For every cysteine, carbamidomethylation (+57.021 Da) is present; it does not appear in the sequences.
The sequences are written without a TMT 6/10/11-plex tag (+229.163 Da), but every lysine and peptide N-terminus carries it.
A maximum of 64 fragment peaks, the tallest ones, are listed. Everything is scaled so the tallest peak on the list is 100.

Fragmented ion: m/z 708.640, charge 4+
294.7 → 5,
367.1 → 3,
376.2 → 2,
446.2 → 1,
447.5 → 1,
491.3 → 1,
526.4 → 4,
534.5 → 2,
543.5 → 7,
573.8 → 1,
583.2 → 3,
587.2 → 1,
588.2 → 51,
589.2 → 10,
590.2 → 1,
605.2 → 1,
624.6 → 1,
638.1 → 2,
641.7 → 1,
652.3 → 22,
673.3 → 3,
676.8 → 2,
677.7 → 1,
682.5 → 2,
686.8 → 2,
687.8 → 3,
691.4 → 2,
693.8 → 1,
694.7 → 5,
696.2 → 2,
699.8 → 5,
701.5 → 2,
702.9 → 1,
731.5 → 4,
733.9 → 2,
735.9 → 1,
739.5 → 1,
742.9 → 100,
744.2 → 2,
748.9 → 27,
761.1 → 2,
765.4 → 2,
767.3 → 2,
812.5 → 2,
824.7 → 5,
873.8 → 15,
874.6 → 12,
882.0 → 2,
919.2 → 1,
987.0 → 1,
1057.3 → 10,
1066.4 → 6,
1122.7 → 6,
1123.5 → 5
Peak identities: 376.2 y1 +K | 588.2 y3 +PD | 294.7 y3++ | 543.5 y8++ | 526.4 b7++ | 731.5 b11++ | 1122.7 b19++ | 882.0 y15-H2O++ | 1057.3 b18-H2O++ | 873.8 b14++ or b6-H2O | 589.2 y3 isotope
Call: LHANLLCPVDVADVPEGTLPDK [99%]
Mods: only the fixed ones | Chemical formula: C120[13C]8H209N29[15N]2O38S | Calculated mass: 2830.5305 Da | Explained intensity: 32% | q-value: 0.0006 | From protein: Iduronate 2-sulfatase (Ids, Q08890) | Protein positions: 180-201 | Residues the ladder does not order: L1-C7, P8-V11, A12-V14, P15-L19, P20-D21

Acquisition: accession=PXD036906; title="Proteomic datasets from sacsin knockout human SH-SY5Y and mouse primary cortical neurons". The sample was prepared from Mus musculus. Proteolysis: trypsin. Fragmentation method: CID. Fragment m/z values are accurate only to about 0.5.